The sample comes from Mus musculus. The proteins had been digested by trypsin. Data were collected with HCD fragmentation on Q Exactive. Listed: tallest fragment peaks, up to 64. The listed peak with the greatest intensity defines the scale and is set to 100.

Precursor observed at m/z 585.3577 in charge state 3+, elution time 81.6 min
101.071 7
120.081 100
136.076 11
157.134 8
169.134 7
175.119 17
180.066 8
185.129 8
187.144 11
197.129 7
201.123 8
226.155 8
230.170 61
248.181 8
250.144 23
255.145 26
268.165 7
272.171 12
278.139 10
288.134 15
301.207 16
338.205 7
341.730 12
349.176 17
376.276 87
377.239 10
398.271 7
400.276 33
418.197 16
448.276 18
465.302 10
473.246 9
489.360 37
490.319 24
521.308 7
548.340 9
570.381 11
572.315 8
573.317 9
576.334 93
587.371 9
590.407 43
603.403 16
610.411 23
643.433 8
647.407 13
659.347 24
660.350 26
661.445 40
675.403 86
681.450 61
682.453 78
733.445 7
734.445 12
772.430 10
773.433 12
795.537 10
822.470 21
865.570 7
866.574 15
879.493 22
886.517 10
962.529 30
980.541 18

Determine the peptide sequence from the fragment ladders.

The precursor m/z of 585.3577 at charge 3+ translates to a neutral mass of 1753.051 Da.

For the y series, read from the C-terminus and start from water plus a proton (19.018):
y1 376.276: +357.258 = K(+229.16)
y2 489.360: +113.084 = L/I
y3 590.407: +101.047 = T
y4 661.445: +71.038 = A
Taking the last y ion from MH+ leaves 1092.61 = a gap (residues unknown)

b ions: N-terminus first, starting mass one proton (1.007):
b1 377.239: +376.232 = F with the terminal +229.16
b2 448.276: +71.037 = A
b3 576.334: +128.058 = Q
b4 675.403: +99.069 = V
b5 822.470: +147.067 = F
b6 879.493: +57.023 = G
b7 980.541: +101.048 = T

Across the two ladders, b 980.541 to the complement of y 661.445: 113.08 = L/I

The peptide that matches is [+229.1629]-FAQVFGTLATLK[+229.1629], with a calculated mass of 1753.054 Da. The mass differences alone cannot distinguish L from I.

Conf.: 99%
Ions assigned:
ion	m/z
imm Q	101.07
imm F	120.08
internal LA-CO	157.13
internal LA	185.13
cleaved tag	230.17
y1	376.28
b1	377.24
b2	448.28
y2	489.36
a3	548.34
b3	576.33
y3	590.41
y4-H2O	643.43
a4	647.41
y4	661.45
b4	675.40
b5	822.47
b6	879.49
b7-H2O	962.53
b7	980.54